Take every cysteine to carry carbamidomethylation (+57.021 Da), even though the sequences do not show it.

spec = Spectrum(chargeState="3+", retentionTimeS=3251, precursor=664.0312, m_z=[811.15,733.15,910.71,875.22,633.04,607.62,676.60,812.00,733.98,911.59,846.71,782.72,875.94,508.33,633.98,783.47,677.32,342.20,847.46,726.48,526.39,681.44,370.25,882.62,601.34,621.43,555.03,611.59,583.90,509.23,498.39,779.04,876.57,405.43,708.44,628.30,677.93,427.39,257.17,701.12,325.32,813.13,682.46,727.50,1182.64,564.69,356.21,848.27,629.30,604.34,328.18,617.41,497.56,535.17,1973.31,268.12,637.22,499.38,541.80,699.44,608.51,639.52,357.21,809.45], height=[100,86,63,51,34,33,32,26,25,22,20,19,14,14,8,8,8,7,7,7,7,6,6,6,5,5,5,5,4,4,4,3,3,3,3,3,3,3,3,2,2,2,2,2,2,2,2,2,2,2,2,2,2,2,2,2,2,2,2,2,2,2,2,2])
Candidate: GIAGAGVLSGVDALKPM[+15.9949]YVR
Posterior probability: 99%
Mods: oxidation on M17; Elemental formula: C88H148N24O26S; Calculated monoisotopic mass: 1989.0717 Da; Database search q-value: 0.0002; Protein match: ADP/ATP translocase (TCDM_00508, V5BWX9); Protein positions: 282-301; Taxon: Trypanosoma cruzi; Residues the ladder does not order: G1-I2, D12-L14, P16-R20
Ion assignments:
mz,ion
811.15,y15 2+
733.15,y13 2+
910.71,y18 2+
875.22,y17 2+
633.04,y11 2+
607.62,y18 3+
676.60,y12 2+
846.71,y16 2+
782.72,y14 2+
508.33,b7-H2O
783.47,b10
342.20,a5
726.48,b9
526.39,b7
681.44,y5
370.25,b5
882.62,b11
621.43,b8-H2O
555.03,y9 2+
583.90,y17 3+
509.23,b7-H2O isotope
498.39,a7
405.43,y6 2+
708.44,b9-H2O
427.39,b6
257.17,y2-NH3
682.46,y5 isotope
727.50,b9 isotope
564.69,y16 3+
604.34,y10 2+
639.52,b8

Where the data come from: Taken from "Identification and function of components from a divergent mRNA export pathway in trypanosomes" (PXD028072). The sample material stems from Trypanosoma cruzi Dm28c. Experimental condition: strain: Dm28c; genotype: wild type. Enzyme used for proteolysis: trypsin. The instrument used was LTQ Orbitrap XL ETD. Fragment masses are of low resolution, good to about 0.5 m/z.